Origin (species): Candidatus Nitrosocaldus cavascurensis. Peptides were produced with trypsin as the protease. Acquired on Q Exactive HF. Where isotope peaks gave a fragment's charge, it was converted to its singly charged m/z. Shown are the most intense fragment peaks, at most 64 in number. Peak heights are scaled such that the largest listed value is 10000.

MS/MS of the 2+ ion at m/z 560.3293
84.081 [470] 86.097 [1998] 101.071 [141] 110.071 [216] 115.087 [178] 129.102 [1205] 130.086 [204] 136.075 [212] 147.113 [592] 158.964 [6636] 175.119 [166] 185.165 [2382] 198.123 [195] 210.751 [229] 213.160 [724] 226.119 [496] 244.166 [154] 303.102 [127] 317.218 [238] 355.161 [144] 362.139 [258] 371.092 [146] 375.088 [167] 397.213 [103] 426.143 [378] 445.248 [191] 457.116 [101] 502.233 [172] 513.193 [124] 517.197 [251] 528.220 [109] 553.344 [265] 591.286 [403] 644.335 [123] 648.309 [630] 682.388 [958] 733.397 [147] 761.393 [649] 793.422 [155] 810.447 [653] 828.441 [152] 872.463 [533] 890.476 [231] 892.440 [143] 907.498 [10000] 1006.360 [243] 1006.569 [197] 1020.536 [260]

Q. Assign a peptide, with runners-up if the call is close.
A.
- IVPQEVHGIK | 0.99

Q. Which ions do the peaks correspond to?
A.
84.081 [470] [immonium K-17] 86.097 [1998] [immonium L/I] 101.071 [141] [immonium Q] 110.071 [216] [immonium H] 115.087 [178] [unassigned] 129.102 [1205] [y1-18] 130.086 [204] [y1-17] 136.075 [212] [unassigned] 147.113 [592] [y1] 158.964 [6636] [unassigned] 175.119 [166] [unassigned] 185.165 [2382] [a2] 198.123 [195] [internal PQ-28] 210.751 [229] [unassigned] 213.160 [724] [b2] 226.119 [496] [internal PQ] 244.166 [154] [unassigned] 303.102 [127] [unassigned] 317.218 [238] [y3] 355.161 [144] [internal PQE] 362.139 [258] [unassigned] 371.092 [146] [unassigned] 375.088 [167] [unassigned] 397.213 [103] [y7-17(2+)] 426.143 [378] [unassigned] 445.248 [191] [y8-18(2+)] 457.116 [101] [unassigned] 502.233 [172] [unassigned] 513.193 [124] [unassigned] 517.197 [251] [unassigned] 528.220 [109] [unassigned] 553.344 [265] [y5] 591.286 [403] [internal PQEVH] 644.335 [123] [unassigned] 648.309 [630] [internal PQEVHG] 682.388 [958] [y6] 733.397 [147] [unassigned] 761.393 [649] [unassigned] 793.422 [155] [y7-17] 810.447 [653] [y7] 828.441 [152] [unassigned] 872.463 [533] [unassigned] 890.476 [231] [y8-17] 892.440 [143] [unassigned] 907.498 [10000] [y8] 1006.360 [243] [unassigned] 1006.569 [197] [y9] 1020.536 [260] [unassigned]

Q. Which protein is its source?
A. Iron-sulfur cluster carrier protein (mrp, A0A2K5AR03), residues 157 to 166.

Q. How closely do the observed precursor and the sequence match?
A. Using the theoretical m/z of 560.3297, one obtains an error of -0.7 ppm.

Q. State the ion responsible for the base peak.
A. At m/z 907.498: y8, corresponding to the last 8 residues (PQEVHGIK), charge 1+.

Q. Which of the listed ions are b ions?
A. b2.